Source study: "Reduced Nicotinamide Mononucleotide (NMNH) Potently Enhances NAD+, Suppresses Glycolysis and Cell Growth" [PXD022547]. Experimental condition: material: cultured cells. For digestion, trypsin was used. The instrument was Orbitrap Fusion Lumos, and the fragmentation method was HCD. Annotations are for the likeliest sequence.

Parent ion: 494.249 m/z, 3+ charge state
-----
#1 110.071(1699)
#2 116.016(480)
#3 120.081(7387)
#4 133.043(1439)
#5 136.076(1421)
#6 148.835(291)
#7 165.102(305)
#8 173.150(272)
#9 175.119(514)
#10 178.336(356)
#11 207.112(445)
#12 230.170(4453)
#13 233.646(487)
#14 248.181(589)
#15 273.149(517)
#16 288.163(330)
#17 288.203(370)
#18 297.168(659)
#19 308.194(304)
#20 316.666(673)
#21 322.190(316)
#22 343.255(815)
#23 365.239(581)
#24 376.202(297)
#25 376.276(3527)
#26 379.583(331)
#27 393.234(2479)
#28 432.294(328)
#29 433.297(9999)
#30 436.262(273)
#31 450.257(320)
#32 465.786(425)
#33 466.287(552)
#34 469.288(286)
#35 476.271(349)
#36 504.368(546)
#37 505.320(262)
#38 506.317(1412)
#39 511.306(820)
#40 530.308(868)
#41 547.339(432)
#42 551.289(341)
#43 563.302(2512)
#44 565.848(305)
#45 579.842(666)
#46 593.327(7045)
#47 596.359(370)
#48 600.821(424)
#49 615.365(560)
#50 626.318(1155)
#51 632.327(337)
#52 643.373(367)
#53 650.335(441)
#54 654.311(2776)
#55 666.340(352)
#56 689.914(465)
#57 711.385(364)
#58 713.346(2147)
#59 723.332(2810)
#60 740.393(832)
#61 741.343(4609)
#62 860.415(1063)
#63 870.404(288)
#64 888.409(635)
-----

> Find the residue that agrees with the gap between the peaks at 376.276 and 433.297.
For a gap of 57.021, the match is glycine (G), with residue mass 57.021.

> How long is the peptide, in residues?
8 residues in total.

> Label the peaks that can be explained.
| m/z | ion |
|---|---|
| 376.276 | y1 |
| 433.297 | y2 |
| 593.327 | y3 |
| 297.168 | y3++ |
| 740.393 | y4 |
| 393.234 | b1 |
| 654.311 | b3 |
| 741.343 | b4 |
| 888.409 | b5 |
| 476.271 | b2-H2O |
| 723.332 | b4-H2O |
| 870.404 | b5-H2O |
| 365.239 | a1 |
| 466.287 | a2 |
| 626.318 | a3 |
| 713.346 | a4 |
| 860.415 | a5 |
| 120.081 | immonium F |
| 133.043 | immonium C(cam) |
| 136.076 | immonium Y |
| 230.170 | tag ion |

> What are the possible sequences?
[+229.1629]-YTC[+57.0215]SFC[+57.0215]GK[+229.1629] - 0.99

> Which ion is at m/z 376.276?
mz=376.276; ion=y1; description=the last residue (K), charge 1+

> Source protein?
Large ribosomal subunit protein eL43 (RPL37A, P61513), residues 37 to 44; it is shared, with other genes numbering 1.